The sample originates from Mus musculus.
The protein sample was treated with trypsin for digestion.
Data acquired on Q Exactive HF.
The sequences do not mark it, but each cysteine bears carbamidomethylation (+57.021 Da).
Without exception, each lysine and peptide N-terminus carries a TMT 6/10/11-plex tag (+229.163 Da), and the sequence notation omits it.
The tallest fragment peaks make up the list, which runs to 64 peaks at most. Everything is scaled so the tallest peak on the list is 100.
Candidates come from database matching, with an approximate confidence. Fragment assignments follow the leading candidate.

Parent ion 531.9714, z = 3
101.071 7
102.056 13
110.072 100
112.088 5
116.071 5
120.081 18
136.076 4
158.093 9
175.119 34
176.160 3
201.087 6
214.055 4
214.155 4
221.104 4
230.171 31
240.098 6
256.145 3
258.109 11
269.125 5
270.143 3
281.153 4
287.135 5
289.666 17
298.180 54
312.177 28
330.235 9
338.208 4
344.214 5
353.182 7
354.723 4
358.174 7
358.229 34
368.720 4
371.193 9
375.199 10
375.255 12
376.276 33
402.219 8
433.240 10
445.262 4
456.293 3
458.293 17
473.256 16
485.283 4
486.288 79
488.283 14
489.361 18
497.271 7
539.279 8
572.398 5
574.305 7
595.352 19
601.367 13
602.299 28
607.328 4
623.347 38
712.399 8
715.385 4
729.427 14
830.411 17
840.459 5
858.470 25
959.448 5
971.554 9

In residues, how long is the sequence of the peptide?
A total of 11 residues.

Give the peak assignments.
101.071 imm Q
102.056 imm E
110.072 imm H
112.088 imm R-NH3
158.093 y(1)-NH3
175.119 y(1)
201.087 int AE
230.171 whole tag
240.098 int EQ-H2O
258.109 int EQ
287.135 y(2)-NH3
312.177 b(3) 2+
330.235 a(1)
353.182 int IEQ-H2O
358.174 y(3)-NH3
358.229 b(1)
368.720 b(4) 2+
371.193 int IEQ
375.199 y(3)
433.240 b(5) 2+
458.293 a(2)
486.288 b(2)
488.283 y(4)
497.271 b(6) 2+
595.352 a(3)
601.367 y(5)
623.347 b(3)
712.399 y(6)-NH3
729.427 y(6)
840.459 y(7)-H2O
858.470 y(7)
971.554 y(8)

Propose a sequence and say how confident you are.
  QQHIEQLLAER 99%
Probable co-eluting peptide: NEEIDEM(+15.99)IK/3 at m/z 532.29, with y(1) 376.276, b(2) 473.256, y(2) 489.361, b(3) 602.299, b(4) 715.385, b(5) 830.411, b(6) 959.448